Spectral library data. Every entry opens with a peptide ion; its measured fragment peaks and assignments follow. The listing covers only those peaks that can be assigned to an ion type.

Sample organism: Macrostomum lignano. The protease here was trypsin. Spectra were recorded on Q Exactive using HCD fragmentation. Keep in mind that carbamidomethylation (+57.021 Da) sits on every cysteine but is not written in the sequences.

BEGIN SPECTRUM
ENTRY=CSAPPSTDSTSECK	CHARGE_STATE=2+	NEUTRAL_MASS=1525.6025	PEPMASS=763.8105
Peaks
129.103  8 = y(1)-18
130.086  4 = y(1)-17
133.043  23 = a(1)
141.103  8 = internal AP-28
147.113  7 = y(1)
169.097  7 = internal AP
185.092  2 = internal PS
195.113  2 = internal PP
220.076  15 = a(2)
230.060  21 = b(2)-18
248.070  27 = b(2)
282.145  3 = internal PPS
289.133  1 = y(2)-18
301.097  55 = b(3)-18
307.144  21 = y(2)
319.107  52 = b(3)
498.221  8 = internal PPSTD
523.218  6 = y(4)
556.233  14 = y(10)^2
595.755  2 = y(11)-18^2
604.759  100 = y(11)^2
624.266  4 = y(5)
711.298  9 = y(6)
826.323  4 = y(7)
927.371  8 = y(8)
1014.403  13 = y(9)
1093.439  2 = y(10)-18
1111.458  42 = y(10)
1190.499  7 = y(11)-18
1208.511  58 = y(11)
1279.550  8 = y(12)
END SPECTRUM
How sure: 99%

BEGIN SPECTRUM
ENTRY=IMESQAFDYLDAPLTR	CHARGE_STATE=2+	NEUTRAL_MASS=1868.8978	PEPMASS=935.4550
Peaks
101.072  15 = immonium Q
102.055  4 = immonium E
104.054  8 = immonium M
120.081  20 = immonium F
136.076  11 = immonium Y
141.103  2 = internal AP-28
169.097  6 = internal AP
175.119  20 = y(1)
198.087  5 = internal SQ-18
199.072  10 = internal ES-18
200.103  2 = internal QA
201.124  2 = internal LD-28
211.145  4 = internal PL
215.139  10 = internal LT
216.098  22 = internal SQ
217.082  3 = internal ES
217.137  71 = a(2)
229.118  4 = internal LD
233.095  5 = internal ME-28
245.132  41 = b(2)
259.140  2 = y(2)-17
261.091  22 = internal ME
263.103  2 = internal FD
276.167  7 = y(2)
287.135  12 = internal SQA
327.130  18 = internal ESQ-18
330.112  4 = internal MES-18
334.139  2 = internal AFD
345.141  7 = internal ESQ
348.123  8 = internal MES
374.175  15 = b(3)
416.177  5 = internal ESQA
461.209  4 = b(4)
469.278  12 = y(4)-17
476.181  4 = internal MESQ
486.304  43 = y(4)
557.342  100 = y(5)
589.265  2 = b(5)
660.301  5 = b(6)
672.369  29 = y(6)
785.454  19 = y(7)
948.517  42 = y(8)
1063.543  37 = y(9)
1210.612  47 = y(10)
1281.648  34 = y(11)
1392.680  5 = y(12)-17
1409.705  8 = y(12)
1496.737  15 = y(13)
1625.783  8 = y(14)
END SPECTRUM
How sure: 99%

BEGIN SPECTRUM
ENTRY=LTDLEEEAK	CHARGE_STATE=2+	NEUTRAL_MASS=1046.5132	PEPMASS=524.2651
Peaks
102.055  29 = immonium E
129.102  33 = y(1)-18
130.086  18 = y(1)-17
147.113  29 = y(1)
187.144  100 = a(2)
201.124  20 = y(2)-17
215.140  22 = b(2)
218.150  71 = y(2)
329.181  17 = y(3)-18
605.276  27 = y(5)
718.361  57 = y(6)
833.388  73 = y(7)
934.436  28 = y(8)
END SPECTRUM
How sure: 99%

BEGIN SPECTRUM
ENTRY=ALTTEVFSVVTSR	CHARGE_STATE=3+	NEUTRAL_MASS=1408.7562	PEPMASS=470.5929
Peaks
102.055  5 = immonium E
120.081  100 = immonium F
157.133  70 = a(2)
158.092  7 = y(1)-17
159.113  18 = internal SV-28
171.149  6 = internal VV-28
173.129  4 = internal VT-28
175.108  7 = internal TT-28
175.119  28 = y(1)
183.113  5 = internal VT-18
185.092  21 = internal TT-18
185.128  25 = b(2)
187.108  8 = internal SV
189.087  2 = internal TS
199.144  3 = internal VV
201.123  8 = internal VT
203.102  14 = internal TT
207.112  3 = internal FS-28
213.087  3 = internal TE-18
215.139  3 = internal LT
217.097  2 = internal FS-18
229.118  4 = internal EV
231.097  16 = internal TE
231.637  4 = y(4)^2
235.107  5 = internal FS
245.124  9 = y(2)-17
262.150  15 = y(2)
268.165  4 = b(3)-18
286.175  6 = b(3)
314.134  17 = internal TTE-18
330.165  7 = internal TEV
332.145  8 = internal TTE
345.188  3 = y(3)-18
346.171  8 = y(3)-17
363.198  55 = y(3)
369.214  5 = b(4)-18
431.213  4 = internal TTEV
444.257  6 = y(4)-18
445.238  5 = y(4)-17
462.267  85 = y(4)
498.255  7 = b(5)-18
516.266  4 = b(5)
561.335  22 = y(5)
597.324  8 = b(6)-18
630.357  3 = y(6)-18
648.367  37 = y(6)
777.423  6 = y(7)-18
795.436  22 = y(7)
894.502  8 = y(8)
1023.546  6 = y(9)
END SPECTRUM
How sure: 99%

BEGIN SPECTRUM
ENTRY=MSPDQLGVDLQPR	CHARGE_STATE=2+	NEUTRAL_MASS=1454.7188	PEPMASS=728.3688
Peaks
101.072  21 = immonium Q
104.053  15 = immonium M
175.119  26 = y(1)
191.085  11 = a(2)
219.080  9 = b(2)
255.146  8 = y(2)-17
272.172  26 = y(2)
400.230  8 = y(3)
513.315  31 = y(4)
619.333  13 = y(11)^2
628.341  29 = y(5)
784.433  100 = y(7)
897.516  43 = y(8)
1008.548  8 = y(9)-17
1025.574  14 = y(9)
1140.600  15 = y(10)
1237.653  13 = y(11)
END SPECTRUM
How sure: 99%